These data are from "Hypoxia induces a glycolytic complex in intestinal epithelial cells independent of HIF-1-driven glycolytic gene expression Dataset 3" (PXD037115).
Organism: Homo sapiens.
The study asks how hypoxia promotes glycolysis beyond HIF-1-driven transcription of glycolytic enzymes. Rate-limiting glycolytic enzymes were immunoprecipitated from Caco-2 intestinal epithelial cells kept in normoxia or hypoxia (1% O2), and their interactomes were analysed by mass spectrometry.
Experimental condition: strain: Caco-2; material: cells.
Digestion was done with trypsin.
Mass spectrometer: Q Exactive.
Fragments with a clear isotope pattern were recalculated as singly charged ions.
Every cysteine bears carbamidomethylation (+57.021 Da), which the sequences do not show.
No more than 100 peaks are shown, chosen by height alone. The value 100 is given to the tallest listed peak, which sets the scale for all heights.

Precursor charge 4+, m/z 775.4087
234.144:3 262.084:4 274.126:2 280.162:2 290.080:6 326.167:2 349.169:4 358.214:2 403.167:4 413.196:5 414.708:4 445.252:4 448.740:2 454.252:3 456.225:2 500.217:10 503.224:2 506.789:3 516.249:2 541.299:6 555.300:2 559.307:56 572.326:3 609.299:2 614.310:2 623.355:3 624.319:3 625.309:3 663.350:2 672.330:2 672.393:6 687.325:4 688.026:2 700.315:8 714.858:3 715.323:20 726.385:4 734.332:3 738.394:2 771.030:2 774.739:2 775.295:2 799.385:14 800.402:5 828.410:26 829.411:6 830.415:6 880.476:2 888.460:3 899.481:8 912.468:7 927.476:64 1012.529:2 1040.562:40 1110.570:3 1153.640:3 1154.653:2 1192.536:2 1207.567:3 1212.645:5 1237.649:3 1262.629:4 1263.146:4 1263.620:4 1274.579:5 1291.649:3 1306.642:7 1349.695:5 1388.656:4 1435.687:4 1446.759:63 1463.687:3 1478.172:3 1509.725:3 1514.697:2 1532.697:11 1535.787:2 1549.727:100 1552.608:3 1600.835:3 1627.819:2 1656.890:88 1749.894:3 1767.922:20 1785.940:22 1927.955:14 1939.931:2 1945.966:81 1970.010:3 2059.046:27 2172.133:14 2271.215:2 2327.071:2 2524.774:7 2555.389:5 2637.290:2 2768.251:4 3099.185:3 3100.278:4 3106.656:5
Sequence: KPPMTCLVLICEPIPHPSNIEIPLDSK
Estimated confidence: 99%
Precursor error: +1.4 ppm | Matched intensity: 67% | Backbone bonds with an ion: 16 of 26 | Protein's organism: Homo sapiens | Measured neutral mass: 3097.606 Da | Order taken from the database: K1-M4, P13-I14, P17-E21, P23-L24, S26-K27
Assigned peaks:
y2: 234.144
int. TC: 262.084
int. CE: 290.080
y3: 349.169
int. ICE: 403.167
b7++: 414.708
int. PIPH: 445.252
b4: 454.252
int. ICEP: 500.217
int. LICE: 516.249
y5-H2O: 541.299
b5: 555.300
y5: 559.307
y6: 672.393
a6: 687.325
int. PPMTCL: 700.315
b6: 715.323
b7: 828.410
b7 isotope: 829.411
b7 2nd isotope: 830.415
a8: 899.481
b8: 927.476
b9: 1040.562
b10: 1153.640
y11: 1212.645
y12: 1349.695
y13: 1446.759
y15: 1656.890
b15: 1749.894
y16-H2O: 1767.922
y16: 1785.940
y17-H2O: 1927.955
y17: 1945.966
y18: 2059.046
y19: 2172.133
y20: 2271.215